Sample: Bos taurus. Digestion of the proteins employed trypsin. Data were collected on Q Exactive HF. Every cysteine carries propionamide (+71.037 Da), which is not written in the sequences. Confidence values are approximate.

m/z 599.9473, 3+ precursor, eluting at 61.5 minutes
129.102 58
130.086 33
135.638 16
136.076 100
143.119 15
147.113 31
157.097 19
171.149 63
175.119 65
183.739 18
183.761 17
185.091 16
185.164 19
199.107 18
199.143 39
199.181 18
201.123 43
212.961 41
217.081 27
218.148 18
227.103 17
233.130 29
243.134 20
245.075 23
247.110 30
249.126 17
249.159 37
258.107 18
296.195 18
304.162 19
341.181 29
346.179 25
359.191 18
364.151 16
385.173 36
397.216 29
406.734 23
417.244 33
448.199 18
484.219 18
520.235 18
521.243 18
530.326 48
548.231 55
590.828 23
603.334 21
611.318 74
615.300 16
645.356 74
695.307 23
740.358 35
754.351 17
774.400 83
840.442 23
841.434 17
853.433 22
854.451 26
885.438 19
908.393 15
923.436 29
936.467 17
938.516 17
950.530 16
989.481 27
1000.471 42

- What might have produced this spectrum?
  PSAEYFNSQEDLLER (99%)

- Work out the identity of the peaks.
  136.076 (Imm-Y), 157.097 (a2+), 175.119 (y1+), 185.091 (b2+), 304.162 (y2+), 364.151 (internal-AEY), 385.173 (b4+), 417.244 (y3+), 520.235 (a5+), 530.326 (y4+), 548.231 (b5+), 645.356 (y5+), 695.307 (b6+), 774.400 (y6+), 885.438 (y7-NH3+), 989.481 (y8+)

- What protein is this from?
  MHC class II (BoLA-DQB, Q30311), residues 88 to 102.

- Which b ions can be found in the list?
  b2, b4, b5 and b6.

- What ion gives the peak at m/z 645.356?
  The signal at m/z 645.356 corresponds to y5+, namely the last 5 residues (DLLER), charge 1+.

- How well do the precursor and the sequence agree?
  m/z (calc) = 599.9478; error = -0.9 ppm.